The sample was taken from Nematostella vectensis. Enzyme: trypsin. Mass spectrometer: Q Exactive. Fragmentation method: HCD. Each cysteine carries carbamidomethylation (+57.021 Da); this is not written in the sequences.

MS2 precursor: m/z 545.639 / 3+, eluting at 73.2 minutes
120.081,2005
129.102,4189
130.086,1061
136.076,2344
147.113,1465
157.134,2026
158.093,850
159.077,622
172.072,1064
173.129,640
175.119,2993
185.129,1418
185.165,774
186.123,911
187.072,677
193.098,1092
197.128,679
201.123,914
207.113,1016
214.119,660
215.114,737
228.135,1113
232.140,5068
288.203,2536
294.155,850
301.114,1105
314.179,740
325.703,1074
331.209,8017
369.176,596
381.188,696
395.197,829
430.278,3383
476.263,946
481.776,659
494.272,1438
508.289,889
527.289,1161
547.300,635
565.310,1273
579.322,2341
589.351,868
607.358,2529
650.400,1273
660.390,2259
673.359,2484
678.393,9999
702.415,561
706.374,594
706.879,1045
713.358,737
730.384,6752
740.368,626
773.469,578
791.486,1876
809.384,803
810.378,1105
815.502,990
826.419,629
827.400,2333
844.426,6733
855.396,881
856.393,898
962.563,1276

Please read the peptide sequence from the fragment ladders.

In neutral form, the 3+ precursor at m/z 545.639 has a mass of 1633.895 Da.

y series, C-terminal residue first, counted from water plus a proton (19.018):
y1 175.119: +156.101 = R
y2 232.140: +57.021 = G
y3 331.209: +99.069 = V
y4 430.278: +99.069 = V
y6 673.359: +243.081 = tentatively D + Q, or E + N, or G + W, order unknown
y7 730.384: +57.025 = G
y8 844.426: +114.042 = N
Last y ion to MH+: 790.48 = a gap (residues unknown)

b-ion ladder, read starting at the N-terminus, from a single proton (1.007):
b? 294.155: +293.148 = tentatively H + R, order unknown
b? 381.188: +87.033 = S
b? 494.272: +113.084 = L/I
b? 607.358: +113.086 = L/I
b? 678.393: +71.035 = A

Across the two ladders, b 678.393 to the complement of y 844.426: 113.09 = L/I

These singly charged ions give only part of the sequence: [293.148]SLLALNG[243.081]VVGR. Leu and Ile weigh the same, so both are written L.

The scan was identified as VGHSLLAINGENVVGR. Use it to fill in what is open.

293.148 = VGH (calculated 293.149)
243.081 = EN (calculated 243.086)
Peptide mass: 1633.890 Da (calculated).

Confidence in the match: 99%
Marked peaks: b7 at 678.393 | y3 at 331.209 | y7 at 730.384 | y8 at 844.426 | y2 at 232.140 | a2 at 129.102 | y4 at 430.278 | y1 at 175.119 | b6 at 607.358 | y6 at 673.359 | y8-NH3 at 827.400 | LA-CO internal at 157.134 | b5 at 494.272 | LA internal at 185.129 | a7 at 650.400 | y5-NH3 at 527.289 | IN internal at 228.135 | NGE internal at 301.114 | NG internal at 172.072 | b5-H2O at 476.263 | SL internal at 201.123 | NV-CO internal at 186.123 | b6-H2O at 589.351 | y1-NH3 at 158.093 | b3 at 294.155 | y3-NH3 at 314.179 | y7-NH3 at 713.358 | y2-NH3 at 215.114 | b4 at 381.188 | GE internal at 187.072 | NV internal at 214.119 | b10(2+) at 481.776 | SL-CO internal at 173.129 | y8-H2O at 826.419 | GE-CO internal at 159.077 | b8-H2O at 773.469